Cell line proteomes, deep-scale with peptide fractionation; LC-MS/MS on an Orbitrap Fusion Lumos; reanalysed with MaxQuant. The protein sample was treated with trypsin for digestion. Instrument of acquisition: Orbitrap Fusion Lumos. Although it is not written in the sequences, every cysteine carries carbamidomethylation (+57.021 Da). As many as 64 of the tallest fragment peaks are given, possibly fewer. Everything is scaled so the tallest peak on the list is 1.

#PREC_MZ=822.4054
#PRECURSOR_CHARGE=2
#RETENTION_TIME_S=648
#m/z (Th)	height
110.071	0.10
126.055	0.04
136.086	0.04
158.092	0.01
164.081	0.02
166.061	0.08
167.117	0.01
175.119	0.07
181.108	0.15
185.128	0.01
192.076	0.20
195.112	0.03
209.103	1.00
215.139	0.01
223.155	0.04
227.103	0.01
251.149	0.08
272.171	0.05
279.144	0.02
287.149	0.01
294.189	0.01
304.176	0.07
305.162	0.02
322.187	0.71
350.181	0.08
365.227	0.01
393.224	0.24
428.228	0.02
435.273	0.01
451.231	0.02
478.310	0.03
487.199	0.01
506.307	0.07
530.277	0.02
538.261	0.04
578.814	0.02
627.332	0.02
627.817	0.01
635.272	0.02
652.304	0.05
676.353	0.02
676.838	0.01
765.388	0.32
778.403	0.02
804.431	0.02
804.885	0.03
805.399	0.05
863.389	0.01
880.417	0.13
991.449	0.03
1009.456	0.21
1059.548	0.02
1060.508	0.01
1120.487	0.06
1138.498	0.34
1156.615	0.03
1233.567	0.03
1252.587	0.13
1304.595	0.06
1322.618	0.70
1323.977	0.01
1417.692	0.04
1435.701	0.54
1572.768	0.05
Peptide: AHLALEEDLNSEFR
Reliability: almost certain
Error: +0.7 ppm | Cleavages seen: 13 of 13 | Observed mass: 1642.796 Da
Peaks accounted for:
110.071  Imm-H
158.092  y1-NH3
175.119  y1
181.108  a2
185.128  int LA
209.103  b2
223.155  int HL-CO
251.149  int HL
294.189  a3
304.176  b3-H2O
305.162  y2-NH3
322.187  b3
365.227  a4
393.224  b4
435.273  int HLAL
451.231  y3
478.310  a5
487.199  int LEED
506.307  b5
538.261  y4
635.272  y5-NH3
652.304  y5
765.388  y6
863.389  y7-NH3
880.417  y7
991.449  y8-H2O
1009.456  y8
1120.487  y9-H2O
1138.498  y9
1233.567  y10-H2O
1322.618  b12
1417.692  y12-H2O
1435.701  y12
1572.768  y13